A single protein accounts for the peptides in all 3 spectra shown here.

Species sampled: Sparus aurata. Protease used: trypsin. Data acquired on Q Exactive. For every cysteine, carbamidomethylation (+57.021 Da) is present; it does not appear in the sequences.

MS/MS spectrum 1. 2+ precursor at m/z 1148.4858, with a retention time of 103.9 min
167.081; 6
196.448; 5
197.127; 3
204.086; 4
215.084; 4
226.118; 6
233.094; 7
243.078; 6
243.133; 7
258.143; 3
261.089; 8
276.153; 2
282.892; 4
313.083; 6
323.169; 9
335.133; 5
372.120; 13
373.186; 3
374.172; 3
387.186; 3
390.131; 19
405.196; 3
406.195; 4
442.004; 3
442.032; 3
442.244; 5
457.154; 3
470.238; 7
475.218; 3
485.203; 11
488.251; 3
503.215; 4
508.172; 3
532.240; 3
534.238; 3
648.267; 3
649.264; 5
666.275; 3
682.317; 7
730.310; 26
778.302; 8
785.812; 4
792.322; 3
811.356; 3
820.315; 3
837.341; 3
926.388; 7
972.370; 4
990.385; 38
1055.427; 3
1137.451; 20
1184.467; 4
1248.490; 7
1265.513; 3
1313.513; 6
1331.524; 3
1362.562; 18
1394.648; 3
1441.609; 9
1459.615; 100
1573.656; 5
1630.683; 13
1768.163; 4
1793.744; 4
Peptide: EMELYGNPPQFPDEDEEEK (confidence 0.99)
Peak annotations:
m/z 276.153: y(2)
m/z 405.196: y(3)
m/z 534.238: y(4)
m/z 649.264: y(5)
m/z 778.302: y(6)
m/z 990.385: y(8)
m/z 1137.451: y(9)
m/z 1265.513: y(10)
m/z 1362.562: y(11)
m/z 1459.615: y(12)
m/z 730.310: y(12)++
m/z 1573.656: y(13)
m/z 1630.683: y(14)
m/z 1793.744: y(15)
m/z 261.089: b(2)
m/z 390.131: b(3)
m/z 503.215: b(4)
m/z 666.275: b(5)
m/z 837.341: b(7)
m/z 258.143: y(2)-H2O
m/z 387.186: y(3)-H2O
m/z 972.370: y(8)-H2O
m/z 1248.490: y(10)-NH3
m/z 1441.609: y(12)-H2O
m/z 243.078: b(2)-H2O
m/z 372.120: b(3)-H2O
m/z 485.203: b(4)-H2O
m/z 648.267: b(5)-H2O
m/z 820.315: b(7)-NH3
m/z 233.094: a(2)
m/z 475.218: a(4)
m/z 226.118: internal PQ
m/z 243.133: internal EL
m/z 323.169: internal PPQ
m/z 335.133: internal YGN
m/z 373.186: internal PQF
m/z 374.172: internal MEL
m/z 406.195: internal ELY
m/z 457.154: internal PDED
m/z 470.238: internal PPQF
m/z 682.317: internal PPQFPD

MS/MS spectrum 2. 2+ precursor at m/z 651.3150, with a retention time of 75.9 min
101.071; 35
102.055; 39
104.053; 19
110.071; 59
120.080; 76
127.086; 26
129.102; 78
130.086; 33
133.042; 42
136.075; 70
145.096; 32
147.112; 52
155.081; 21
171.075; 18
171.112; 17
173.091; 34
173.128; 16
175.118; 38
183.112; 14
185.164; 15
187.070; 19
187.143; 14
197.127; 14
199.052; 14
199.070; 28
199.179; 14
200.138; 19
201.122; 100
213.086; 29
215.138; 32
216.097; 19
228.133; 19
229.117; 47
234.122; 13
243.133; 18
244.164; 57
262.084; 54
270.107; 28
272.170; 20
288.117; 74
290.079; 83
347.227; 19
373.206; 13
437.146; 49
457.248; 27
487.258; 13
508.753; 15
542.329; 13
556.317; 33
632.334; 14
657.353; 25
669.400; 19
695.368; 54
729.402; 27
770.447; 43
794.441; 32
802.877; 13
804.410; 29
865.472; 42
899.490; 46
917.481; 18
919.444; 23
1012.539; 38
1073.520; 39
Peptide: CEFAVGYQSLK (confidence 0.99)
Peak annotations:
m/z 147.112: y(1)
m/z 347.227: y(3)
m/z 695.368: y(6)
m/z 794.441: y(7)
m/z 865.472: y(8)
m/z 1012.539: y(9)
m/z 290.079: b(2)
m/z 437.146: b(3)
m/z 129.102: y(1)-H2O
m/z 130.086: y(1)-NH3
m/z 133.042: a(1)
m/z 262.084: a(2)
m/z 228.133: internal AVG
m/z 101.071: imm. Q
m/z 102.055: imm. E
m/z 120.080: imm. F
m/z 136.075: imm. Y

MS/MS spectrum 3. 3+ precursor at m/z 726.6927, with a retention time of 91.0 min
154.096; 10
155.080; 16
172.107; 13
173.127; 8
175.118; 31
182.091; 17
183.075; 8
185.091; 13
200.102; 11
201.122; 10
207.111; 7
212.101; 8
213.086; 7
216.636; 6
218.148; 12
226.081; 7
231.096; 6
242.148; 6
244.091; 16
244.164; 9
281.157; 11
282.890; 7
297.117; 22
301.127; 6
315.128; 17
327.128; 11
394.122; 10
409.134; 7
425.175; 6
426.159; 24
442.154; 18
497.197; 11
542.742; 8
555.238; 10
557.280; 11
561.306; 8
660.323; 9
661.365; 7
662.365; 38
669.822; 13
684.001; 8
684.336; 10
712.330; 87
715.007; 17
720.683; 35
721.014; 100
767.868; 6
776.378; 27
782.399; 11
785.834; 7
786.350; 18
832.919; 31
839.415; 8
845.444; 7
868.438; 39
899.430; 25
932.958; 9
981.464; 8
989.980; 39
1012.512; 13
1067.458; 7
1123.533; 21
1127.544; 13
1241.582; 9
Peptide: QANEALKPLETFCDETRR (confidence 0.99)
Peak annotations:
m/z 175.118: y(1)
m/z 216.636: y(3)++
m/z 561.306: y(4)
m/z 281.157: y(4)++
m/z 542.742: y(8)++
m/z 712.330: y(11)++
m/z 776.378: y(12)++
m/z 832.919: y(13)++
m/z 868.438: y(14)++
m/z 932.958: y(15)++
m/z 989.980: y(16)++
m/z 660.323: y(16)+++
m/z 684.001: y(17)+++
m/z 200.102: b(2)
m/z 1067.458: y(8)-NH3
m/z 767.868: y(12)-NH3++
m/z 981.464: y(16)-NH3++
m/z 182.091: b(2)-H2O
m/z 183.075: b(2)-NH3
m/z 297.117: b(3)-NH3
m/z 425.175: b(4)-H2O
m/z 426.159: b(4)-NH3
m/z 497.197: b(5)-NH3
m/z 172.107: a(2)
m/z 720.683: prec-H2O+++
m/z 721.014: prec-NH3+++
m/z 213.086: internal ET-H2O
m/z 226.081: internal NE-H2O
m/z 231.096: internal ET
m/z 244.091: internal NE
m/z 315.128: internal ANE
m/z 684.336: y(17)+++ isotope

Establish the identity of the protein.
Leucine--tRNA ligase, cytoplasmic (LARS1, A0A671UWT6).

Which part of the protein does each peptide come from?
CEFAVGYQSLK (71-81), EMELYGNPPQFPDEDEEEK (108-126), QANEALKPLETFCDETRR (552-569).

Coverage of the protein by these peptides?
They account for 48 of the protein's 1186 residues (4%).